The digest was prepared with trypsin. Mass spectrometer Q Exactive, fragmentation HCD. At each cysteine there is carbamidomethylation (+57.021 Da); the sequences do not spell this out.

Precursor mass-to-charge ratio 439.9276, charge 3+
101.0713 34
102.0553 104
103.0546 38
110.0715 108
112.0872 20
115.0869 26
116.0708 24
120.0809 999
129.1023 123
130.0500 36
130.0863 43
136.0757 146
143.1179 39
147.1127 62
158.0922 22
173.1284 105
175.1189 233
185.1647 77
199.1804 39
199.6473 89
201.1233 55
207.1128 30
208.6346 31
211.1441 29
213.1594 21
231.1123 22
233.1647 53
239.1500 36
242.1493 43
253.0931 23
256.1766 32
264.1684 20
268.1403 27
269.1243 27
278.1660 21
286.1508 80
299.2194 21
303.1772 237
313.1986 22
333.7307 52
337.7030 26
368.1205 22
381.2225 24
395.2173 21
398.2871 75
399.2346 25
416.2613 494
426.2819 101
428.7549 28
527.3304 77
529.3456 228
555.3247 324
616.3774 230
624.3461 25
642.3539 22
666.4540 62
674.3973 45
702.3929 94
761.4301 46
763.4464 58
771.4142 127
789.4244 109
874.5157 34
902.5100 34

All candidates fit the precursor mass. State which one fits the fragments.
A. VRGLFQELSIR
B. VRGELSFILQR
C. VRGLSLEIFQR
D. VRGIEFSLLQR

Answer: D
Matched b and y ions: 4 for A, 14 for B, 5 for C and 16 for D.

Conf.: 0.99
Peak labels:
- imm. Q, 101.0713
- imm. E, 102.0553
- imm. R-NH3, 112.0872
- b2-NH3++, 120.0809
- y1-NH3, 158.0922
- internal SL-CO, 173.1284
- y1, 175.1189
- internal SL, 201.1233
- y3++, 208.6346
- b2-NH3, 239.1500
- internal LQ, 242.1493
- b2, 256.1766
- b5++, 278.1660
- y2-NH3, 286.1508
- y2, 303.1772
- b3, 313.1986
- b7++, 395.2173
- a4, 398.2871
- y3-NH3, 399.2346
- y3, 416.2613
- b4, 426.2819
- a5, 527.3304
- y4, 529.3456
- b5, 555.3247
- y5, 616.3774
- a6, 674.3973
- b6, 702.3929
- a7, 761.4301
- y6, 763.4464
- b7-H2O, 771.4142
- b7, 789.4244
- a8, 874.5157
- b8, 902.5100